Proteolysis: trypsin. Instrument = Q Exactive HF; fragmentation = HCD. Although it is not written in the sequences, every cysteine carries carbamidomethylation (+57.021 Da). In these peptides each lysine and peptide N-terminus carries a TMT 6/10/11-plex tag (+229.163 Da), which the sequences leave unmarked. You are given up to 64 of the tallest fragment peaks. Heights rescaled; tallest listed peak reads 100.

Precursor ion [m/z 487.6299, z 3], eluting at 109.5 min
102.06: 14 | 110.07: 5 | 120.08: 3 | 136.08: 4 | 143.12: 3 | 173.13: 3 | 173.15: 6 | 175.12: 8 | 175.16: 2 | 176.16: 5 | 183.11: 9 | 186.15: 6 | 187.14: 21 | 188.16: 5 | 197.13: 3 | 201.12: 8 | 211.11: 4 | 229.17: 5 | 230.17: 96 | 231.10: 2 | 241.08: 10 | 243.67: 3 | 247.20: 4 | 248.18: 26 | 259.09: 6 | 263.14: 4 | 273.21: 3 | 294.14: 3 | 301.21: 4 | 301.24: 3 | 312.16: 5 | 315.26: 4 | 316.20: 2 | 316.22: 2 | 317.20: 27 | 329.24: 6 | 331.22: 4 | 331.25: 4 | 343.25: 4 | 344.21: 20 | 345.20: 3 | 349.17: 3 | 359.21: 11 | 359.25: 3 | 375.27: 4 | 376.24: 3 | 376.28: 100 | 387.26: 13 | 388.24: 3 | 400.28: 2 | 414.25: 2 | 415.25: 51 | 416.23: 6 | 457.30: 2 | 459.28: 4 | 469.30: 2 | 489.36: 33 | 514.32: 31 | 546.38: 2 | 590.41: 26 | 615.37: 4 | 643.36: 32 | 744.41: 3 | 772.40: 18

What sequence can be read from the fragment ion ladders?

The neutral mass calculated from the precursor m/z 487.6299 and charge 3+ is 1459.868 Da.

y series (read from the C-terminus; start 19.018, water plus a proton):
y1 376.28: +357.26 = K(+229.16)
y2 489.36: +113.08 = L/I
y3 590.41: +101.05 = T
Difference between MH+ and the last y ion: 870.47 = residues left unassigned

b ladder as read from the N-terminus, with a proton (1.007) as the base:
b1 344.21: +343.20 = N with the terminal +229.16
b2 415.25: +71.04 = A
b3 514.32: +99.07 = V
b4 643.36: +129.04 = E
b5 772.40: +129.04 = E

Joining the ladders at b 772.40 and y 590.41: 99.07 = V

NAVEEVTLK, calculated mass 1459.865 Da, is the peptide that was matched. The mass differences alone cannot distinguish L from I.

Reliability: 99%
Peak labels: 376.28 y1+; 230.17 intact tag; 415.25 b2+; 489.36 y2+; 643.36 b4+; 514.32 b3+; 590.41 y3+; 344.21 b1+; 772.40 b5+; 102.06 imm(E); 387.26 a2+; 241.08 internal EE-H2O; 183.11 internal VT-H2O; 201.12 internal VT; 259.09 internal EE; 615.37 a4+; 173.13 internal VT-CO; 744.41 a5+; 359.25 y1-NH3+; 231.10 internal EE-CO; 316.22 a1+